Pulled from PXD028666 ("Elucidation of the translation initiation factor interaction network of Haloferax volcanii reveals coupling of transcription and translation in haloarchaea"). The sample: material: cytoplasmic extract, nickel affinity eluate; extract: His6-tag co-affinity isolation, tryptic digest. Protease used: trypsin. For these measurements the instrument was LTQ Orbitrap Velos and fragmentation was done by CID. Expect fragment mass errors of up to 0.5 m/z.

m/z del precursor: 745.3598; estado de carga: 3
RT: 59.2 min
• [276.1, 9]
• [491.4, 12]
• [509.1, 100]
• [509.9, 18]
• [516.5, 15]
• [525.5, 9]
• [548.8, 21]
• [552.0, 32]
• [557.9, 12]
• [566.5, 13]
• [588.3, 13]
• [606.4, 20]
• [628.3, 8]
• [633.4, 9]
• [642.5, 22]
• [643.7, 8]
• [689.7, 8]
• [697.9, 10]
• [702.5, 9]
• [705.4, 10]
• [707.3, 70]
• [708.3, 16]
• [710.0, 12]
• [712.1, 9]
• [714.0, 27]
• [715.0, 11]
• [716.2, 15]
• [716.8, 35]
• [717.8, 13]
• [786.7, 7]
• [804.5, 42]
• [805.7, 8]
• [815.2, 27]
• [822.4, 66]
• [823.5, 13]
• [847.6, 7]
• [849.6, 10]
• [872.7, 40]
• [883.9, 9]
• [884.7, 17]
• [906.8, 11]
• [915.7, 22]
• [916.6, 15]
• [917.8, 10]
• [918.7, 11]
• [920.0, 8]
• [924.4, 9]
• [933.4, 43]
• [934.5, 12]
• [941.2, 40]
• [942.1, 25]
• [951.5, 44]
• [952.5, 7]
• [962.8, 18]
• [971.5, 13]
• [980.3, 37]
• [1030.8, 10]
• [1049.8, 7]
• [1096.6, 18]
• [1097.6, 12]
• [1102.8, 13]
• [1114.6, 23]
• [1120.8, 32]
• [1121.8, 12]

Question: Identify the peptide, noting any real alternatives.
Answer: LAAQVAHASLSAYEDTDSQTR
How sure: secure, 99%

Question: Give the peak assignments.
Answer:
| m/z | ion |
|---|---|
| 491.4 | y4 |
| 516.5 | b11-H2O++ |
| 525.5 | b11++ |
| 552.0 | b12-H2O++ |
| 557.9 | y9++ |
| 606.4 | y5 |
| 642.5 | b13++ |
| 707.3 | b14++ |
| 804.5 | y7-H2O |
| 815.2 | b16++ |
| 822.4 | y7 |
| 823.5 | y7 13C |
| 849.6 | b9 |
| 872.7 | b17++ |
| 951.5 | y8 |
| 952.5 | y8 13C |
| 962.8 | b10 |
| 980.3 | b19++ |
| 1030.8 | b20++ |
| 1049.8 | b11 |
| 1096.6 | y9-H2O |
| 1102.8 | b12-H2O |
| 1114.6 | y9 |
| 1120.8 | b12 |
| 1121.8 | b12 13C |

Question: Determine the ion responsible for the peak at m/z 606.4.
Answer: The peak at m/z 606.4 comes from y5, that is, the last 5 residues (DSQTR), charge 1+.